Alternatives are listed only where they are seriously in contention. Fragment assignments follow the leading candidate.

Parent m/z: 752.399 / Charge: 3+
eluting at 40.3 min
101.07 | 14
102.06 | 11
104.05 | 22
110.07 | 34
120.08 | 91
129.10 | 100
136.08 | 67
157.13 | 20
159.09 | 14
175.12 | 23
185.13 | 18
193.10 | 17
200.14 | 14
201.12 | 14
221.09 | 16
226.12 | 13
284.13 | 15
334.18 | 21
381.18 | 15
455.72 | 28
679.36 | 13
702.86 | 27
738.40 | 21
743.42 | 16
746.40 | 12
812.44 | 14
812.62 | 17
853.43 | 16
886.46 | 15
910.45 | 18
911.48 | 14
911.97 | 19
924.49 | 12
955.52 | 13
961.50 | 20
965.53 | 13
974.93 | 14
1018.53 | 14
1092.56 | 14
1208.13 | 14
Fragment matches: {"y15(2+)": 911.97, "y16(2+) +V": 961.50, "b2 +GY": 221.09, "b3 +L": 334.18, "y1-H2O": 129.10, "a2": 193.10, "parent-H2O(3+)": 746.40, "imm. E": 102.06, "imm. F": 120.08, "imm. Y": 136.08}
Call: GYLVNLDENYFKVVDEPLK
Confidence: possible, 60%
Close rivals: none in contention

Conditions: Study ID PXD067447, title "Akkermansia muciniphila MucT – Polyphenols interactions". The specimen is from Akkermansia muciniphila ATCC BAA-835. The sample: strain: MucT (ATCC BAA-835); material: cells; medium: basal medium; treatment: vehicle control; time: 21 h. Digestion of the proteins employed trypsin. The measurements used Orbitrap Exploris 480 as the mass spectrometer and HCD for fragmentation.